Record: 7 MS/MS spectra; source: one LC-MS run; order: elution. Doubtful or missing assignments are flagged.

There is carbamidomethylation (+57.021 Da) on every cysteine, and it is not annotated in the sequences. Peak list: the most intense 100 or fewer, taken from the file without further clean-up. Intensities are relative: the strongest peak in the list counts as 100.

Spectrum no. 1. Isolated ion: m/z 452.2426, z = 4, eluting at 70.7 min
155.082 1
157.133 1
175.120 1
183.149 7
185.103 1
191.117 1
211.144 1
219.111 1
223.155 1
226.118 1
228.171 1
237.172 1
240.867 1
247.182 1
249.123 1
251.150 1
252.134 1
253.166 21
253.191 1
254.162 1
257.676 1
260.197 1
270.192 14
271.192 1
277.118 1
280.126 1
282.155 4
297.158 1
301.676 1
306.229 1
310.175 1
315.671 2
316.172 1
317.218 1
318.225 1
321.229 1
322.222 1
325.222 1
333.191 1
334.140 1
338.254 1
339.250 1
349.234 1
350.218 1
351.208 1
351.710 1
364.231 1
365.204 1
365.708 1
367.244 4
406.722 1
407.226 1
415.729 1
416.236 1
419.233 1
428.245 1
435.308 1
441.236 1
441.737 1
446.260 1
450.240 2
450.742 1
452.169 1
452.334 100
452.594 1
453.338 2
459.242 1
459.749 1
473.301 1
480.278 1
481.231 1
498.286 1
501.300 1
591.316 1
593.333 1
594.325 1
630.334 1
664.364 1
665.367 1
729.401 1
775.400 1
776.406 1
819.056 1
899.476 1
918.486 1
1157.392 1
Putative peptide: HLLHEVTSPQAFEGLK - very high, 99%
Modified residues: none
Molecular formula: C82H128N22O24
Monoisotopic mass: 1804.9472 Da
Precursor mass error: -3.3 ppm
Neutral mass: 1804.941 Da
Identified fragments: 223.155 -> a2, 251.150 -> b2, 260.197 -> y2, 315.671 -> b5++, 316.172 -> b5++ iso1, 317.218 -> y3, 364.231 -> b3, 365.204 -> b6++, 365.708 -> b6++ iso1, 406.722 -> b7-H2O++, 407.226 -> b7-H2O++ iso1, 415.729 -> b7++, 428.245 -> y4-H2O, 446.260 -> y4, 450.240 -> b8-H2O++, 450.742 -> b8-H2O++ iso1, 459.242 -> b8++, 501.300 -> b4, 593.333 -> y5, 630.334 -> b5, 664.364 -> y6, 665.367 -> y6 iso1, 729.401 -> b6, 775.400 -> y7-NH3, 899.476 -> b8-H2O

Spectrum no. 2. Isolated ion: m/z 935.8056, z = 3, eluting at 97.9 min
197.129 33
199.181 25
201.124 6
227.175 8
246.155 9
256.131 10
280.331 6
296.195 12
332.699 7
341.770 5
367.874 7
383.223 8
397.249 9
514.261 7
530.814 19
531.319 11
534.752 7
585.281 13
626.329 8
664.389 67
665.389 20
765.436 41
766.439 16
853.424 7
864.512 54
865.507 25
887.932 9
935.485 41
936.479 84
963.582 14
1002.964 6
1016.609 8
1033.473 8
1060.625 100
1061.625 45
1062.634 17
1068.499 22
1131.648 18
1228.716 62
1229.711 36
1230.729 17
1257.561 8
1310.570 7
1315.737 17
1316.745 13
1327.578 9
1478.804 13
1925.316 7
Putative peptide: LLDGDAGPNTGGMGAYSPAPVVTPALHAR - high, 90%
Modified residues: none
Molecular formula: C122H193N35O39S
Monoisotopic mass: 2804.3916 Da
Precursor mass error: +1.2 ppm
Neutral mass: 2804.395 Da
Identified fragments: 197.129 -> int PV, 199.181 -> a2, 201.124 -> int VT, 227.175 -> b2, 246.155 -> y2, 256.131 -> int SPA, 296.195 -> int PVV, 332.699 -> y6++, 383.223 -> y7++, 530.814 -> y10++, 531.319 -> y10++ iso1, 585.281 -> b6, 664.389 -> y6, 665.389 -> y6 iso1, 765.436 -> y7, 766.439 -> y7 iso1, 864.512 -> y8, 963.582 -> y9, 1060.625 -> y10, 1061.625 -> y10 iso1, 1062.634 -> y10 iso2, 1068.499 -> b12, 1131.648 -> y11, 1228.716 -> y12, 1229.711 -> y12 iso1, 1310.570 -> b15-NH3, 1315.737 -> y13, 1316.745 -> y13 iso1, 1327.578 -> b15, 1478.804 -> y14

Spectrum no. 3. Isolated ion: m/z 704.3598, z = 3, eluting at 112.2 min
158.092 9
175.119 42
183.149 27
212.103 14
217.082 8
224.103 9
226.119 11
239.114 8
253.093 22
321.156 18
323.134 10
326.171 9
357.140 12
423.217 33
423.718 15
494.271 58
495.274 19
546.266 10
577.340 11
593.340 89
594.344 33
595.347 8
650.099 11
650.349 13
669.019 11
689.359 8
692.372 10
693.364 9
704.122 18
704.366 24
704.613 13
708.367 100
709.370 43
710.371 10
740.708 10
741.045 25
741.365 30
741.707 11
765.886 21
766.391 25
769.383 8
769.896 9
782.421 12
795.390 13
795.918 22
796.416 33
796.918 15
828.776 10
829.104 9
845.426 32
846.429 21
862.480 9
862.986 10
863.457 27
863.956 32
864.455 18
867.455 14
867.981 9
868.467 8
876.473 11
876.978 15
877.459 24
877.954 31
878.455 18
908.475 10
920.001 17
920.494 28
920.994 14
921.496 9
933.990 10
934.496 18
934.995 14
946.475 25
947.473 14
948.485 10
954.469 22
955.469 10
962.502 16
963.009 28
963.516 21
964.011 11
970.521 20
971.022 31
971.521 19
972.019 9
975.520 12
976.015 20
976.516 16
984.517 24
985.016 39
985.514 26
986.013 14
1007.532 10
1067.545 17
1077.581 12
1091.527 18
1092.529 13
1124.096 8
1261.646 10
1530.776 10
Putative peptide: NPGAVAAPTAGLHFDDALFAR - very high, 99%
Modified residues: none
Molecular formula: C95H143N27O28
Monoisotopic mass: 2110.0596 Da
Precursor mass error: -1.0 ppm
Neutral mass: 2110.058 Da
Identified fragments: 158.092 -> y1-NH3, 175.119 -> y1, 212.103 -> b2, 226.119 -> int PGA, 323.134 -> b4-NH3, 546.266 -> y9++, 577.340 -> y5, 692.372 -> y6, 765.886 -> y14++, 766.391 -> y14++ iso1, 877.459 -> y17-H2O++, 877.954 -> y17-NH3++, 878.455 -> y17-NH3++ iso1, 954.469 -> y8, 955.469 -> y8 iso1, 1091.527 -> y9, 1092.529 -> y9 iso1, 1261.646 -> y11, 1530.776 -> y14

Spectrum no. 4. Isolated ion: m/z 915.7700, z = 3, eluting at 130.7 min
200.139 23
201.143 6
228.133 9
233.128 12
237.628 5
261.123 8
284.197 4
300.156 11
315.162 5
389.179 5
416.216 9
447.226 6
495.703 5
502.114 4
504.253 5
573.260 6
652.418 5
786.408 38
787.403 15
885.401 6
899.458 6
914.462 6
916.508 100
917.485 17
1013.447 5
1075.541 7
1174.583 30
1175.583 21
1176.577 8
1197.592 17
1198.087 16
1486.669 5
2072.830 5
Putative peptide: NIFENPAWYTAYTPYQPEISQGR - low, 60%
Neutral mass: 2744.288 Da
Identified fragments: 200.139 -> a2, 201.143 -> a2 iso1, 228.133 -> b2, 233.128 -> int PY-CO, 261.123 -> int PY, 389.179 -> int PYQ, 447.226 -> y4, 786.408 -> y7, 1174.583 -> y10, 1175.583 -> y10 iso1, 1176.577 -> y10 iso2

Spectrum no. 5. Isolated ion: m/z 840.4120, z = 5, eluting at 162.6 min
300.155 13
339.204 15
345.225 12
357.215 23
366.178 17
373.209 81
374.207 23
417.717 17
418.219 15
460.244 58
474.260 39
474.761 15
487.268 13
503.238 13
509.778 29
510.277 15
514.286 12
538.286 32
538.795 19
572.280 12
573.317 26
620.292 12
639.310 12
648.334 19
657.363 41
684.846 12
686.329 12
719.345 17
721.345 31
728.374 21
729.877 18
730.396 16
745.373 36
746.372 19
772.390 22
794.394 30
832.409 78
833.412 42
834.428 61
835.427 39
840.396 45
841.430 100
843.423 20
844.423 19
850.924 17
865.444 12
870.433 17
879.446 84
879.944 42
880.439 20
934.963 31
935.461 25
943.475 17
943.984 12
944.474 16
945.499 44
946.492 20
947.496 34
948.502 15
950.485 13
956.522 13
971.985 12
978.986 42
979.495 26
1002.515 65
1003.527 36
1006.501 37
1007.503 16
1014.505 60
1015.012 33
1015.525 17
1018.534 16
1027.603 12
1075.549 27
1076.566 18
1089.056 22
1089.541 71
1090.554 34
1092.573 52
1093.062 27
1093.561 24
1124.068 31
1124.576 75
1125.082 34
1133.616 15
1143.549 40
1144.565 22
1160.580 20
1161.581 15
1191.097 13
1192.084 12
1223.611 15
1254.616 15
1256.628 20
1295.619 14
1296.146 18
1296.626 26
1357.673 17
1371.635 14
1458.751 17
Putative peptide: EVHHFALLAGYGAEAVHPYLAMETLADMASGLSGDLSPEK - high, 90%
Modified residues: none
Molecular formula: C187H285N47O59S2
Monoisotopic mass: 4197.0187 Da
Precursor mass error: +1.2 ppm
Neutral mass: 4197.024 Da
Identified fragments: 300.155 -> int EAV, 366.178 -> b3, 373.209 -> y3, 374.207 -> int PYL, 417.717 -> b7++, 418.219 -> b7++ iso1, 460.244 -> y4, 474.260 -> b8++, 474.761 -> b8++ iso1, 503.238 -> b4, 509.778 -> b9++, 510.277 -> b9++ iso1, 538.286 -> b10++, 572.280 -> y12-NH3++, 573.317 -> y5, 648.334 -> b12++, 721.345 -> b6, 745.373 -> y7, 746.372 -> y7 iso1, 832.409 -> y8, 833.412 -> y8 iso1, 834.428 -> b7, 835.427 -> b7 iso1, 945.499 -> y9, 947.496 -> b8, 948.502 -> b8 iso1, 950.485 -> b18++, 1002.515 -> y10, 1018.534 -> b9, 1089.541 -> y11, 1090.554 -> y11 iso1, 1124.068 -> b21++, 1124.576 -> b21++ iso1, 1125.082 -> b21++ iso2, 1143.549 -> y12-NH3, 1160.580 -> y12, 1161.581 -> y12 iso1, 1295.619 -> b24-H2O++

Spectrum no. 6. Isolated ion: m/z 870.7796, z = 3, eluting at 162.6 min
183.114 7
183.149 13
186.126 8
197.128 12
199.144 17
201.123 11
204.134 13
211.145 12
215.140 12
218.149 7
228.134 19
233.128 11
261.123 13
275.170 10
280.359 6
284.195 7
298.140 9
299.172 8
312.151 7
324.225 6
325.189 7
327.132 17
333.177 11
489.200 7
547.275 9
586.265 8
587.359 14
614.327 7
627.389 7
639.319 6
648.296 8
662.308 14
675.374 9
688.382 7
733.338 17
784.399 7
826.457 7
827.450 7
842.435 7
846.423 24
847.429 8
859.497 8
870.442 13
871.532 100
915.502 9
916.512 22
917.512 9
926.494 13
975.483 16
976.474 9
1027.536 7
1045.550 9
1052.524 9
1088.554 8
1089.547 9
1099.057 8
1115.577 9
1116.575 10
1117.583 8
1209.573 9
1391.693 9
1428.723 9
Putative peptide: IAVYDLGGGTFDISIIEIADVDGEK - high, 90%
Modified residues: none
Molecular formula: C117H184N26O41
Monoisotopic mass: 2609.3112 Da
Precursor mass error: +2.2 ppm
Neutral mass: 2609.317 Da
Identified fragments: 228.134 -> int LGG, 284.195 -> b3, 333.177 -> y3, 547.275 -> y5, 662.308 -> y6, 675.374 -> b6, 733.338 -> y7, 846.423 -> b9, 847.429 -> b9 iso1, 975.483 -> y9, 1088.554 -> y10, 1209.573 -> b12, 1391.693 -> b14-H2O

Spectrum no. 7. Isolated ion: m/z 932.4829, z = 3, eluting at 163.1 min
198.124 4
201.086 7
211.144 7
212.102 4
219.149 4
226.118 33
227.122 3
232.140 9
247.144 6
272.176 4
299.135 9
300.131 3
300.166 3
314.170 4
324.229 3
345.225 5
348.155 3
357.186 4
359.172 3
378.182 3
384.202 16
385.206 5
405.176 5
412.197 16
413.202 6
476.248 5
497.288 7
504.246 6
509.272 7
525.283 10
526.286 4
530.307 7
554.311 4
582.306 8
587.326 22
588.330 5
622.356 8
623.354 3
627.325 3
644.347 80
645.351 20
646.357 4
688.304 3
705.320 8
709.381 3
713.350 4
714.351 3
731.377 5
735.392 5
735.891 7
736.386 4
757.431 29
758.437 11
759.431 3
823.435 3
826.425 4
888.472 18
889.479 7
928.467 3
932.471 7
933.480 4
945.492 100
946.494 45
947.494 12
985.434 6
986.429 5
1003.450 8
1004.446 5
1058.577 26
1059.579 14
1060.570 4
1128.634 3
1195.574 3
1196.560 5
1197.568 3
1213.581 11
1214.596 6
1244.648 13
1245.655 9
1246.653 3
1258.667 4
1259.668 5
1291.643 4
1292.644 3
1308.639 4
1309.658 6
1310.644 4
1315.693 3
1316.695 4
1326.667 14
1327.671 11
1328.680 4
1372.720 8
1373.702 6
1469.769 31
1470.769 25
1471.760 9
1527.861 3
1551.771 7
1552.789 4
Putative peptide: AEFGVNSPNSPILPGAWLGMLGGGQLGR - very high, 99%
Modified residues: none
Molecular formula: C125H195N35O36S
Monoisotopic mass: 2794.4225 Da
Precursor mass error: +1.6 ppm
Neutral mass: 2794.427 Da
Identified fragments: 201.086 -> b2, 211.144 -> int PI, 212.102 -> int PN, 226.118 -> int PGA, 227.122 -> int PGA iso1, 232.140 -> y2, 299.135 -> int NSP, 300.131 -> int GGGQ, 324.229 -> int PIL, 345.225 -> y3, 348.155 -> b3, 359.172 -> int GMLG, 405.176 -> b4, 412.197 -> int PGAW, 413.202 -> int PGAW iso1, 476.248 -> a5, 504.246 -> b5, 509.272 -> int PNSPI, 525.283 -> int PGAWL, 526.286 -> int PGAWL iso1, 530.307 -> y5, 582.306 -> int PGAWLG, 587.326 -> y6, 588.330 -> y6 iso1, 622.356 -> int PNSPIL, 623.354 -> int PNSPIL iso1, 627.325 -> y7-NH3, 644.347 -> y7, 645.351 -> y7 iso1, 646.357 -> y7 iso2, 705.320 -> b7, 735.392 -> y15++, 735.891 -> y15++ iso1, 736.386 -> y15++ iso2, 757.431 -> y8, 758.437 -> y8 iso1, 888.472 -> y9, 889.479 -> y9 iso1, 928.467 -> y10-NH3, 945.492 -> y10, 946.494 -> y10 iso1, 947.494 -> y10 iso2, 985.434 -> b10-H2O, 1003.450 -> b10, 1004.446 -> b10 iso1, 1058.577 -> y11, 1059.579 -> y11 iso1, 1195.574 -> b12-H2O, 1196.560 -> b12-NH3, 1197.568 -> b12-NH3 iso1, 1213.581 -> b12, 1244.648 -> y12, 1245.655 -> y12 iso1, 1246.653 -> y12 iso2, 1315.693 -> y13, 1316.695 -> y13 iso1, 1326.667 -> b13, 1327.671 -> b13 iso1, 1328.680 -> b13 iso2, 1372.720 -> y14, 1469.769 -> y15, 1470.769 -> y15 iso1, 1471.760 -> y15 iso2, 1551.771 -> b16

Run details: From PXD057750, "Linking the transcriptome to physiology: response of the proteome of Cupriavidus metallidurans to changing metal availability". Origin (species): Cupriavidus metallidurans CH34. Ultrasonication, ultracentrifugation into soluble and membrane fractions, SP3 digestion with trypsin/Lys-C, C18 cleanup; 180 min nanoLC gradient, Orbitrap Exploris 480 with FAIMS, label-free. Enzymatic digestion was performed using trypsin. Fragmentation was carried out by HCD, with Orbitrap Exploris 480 as the instrument.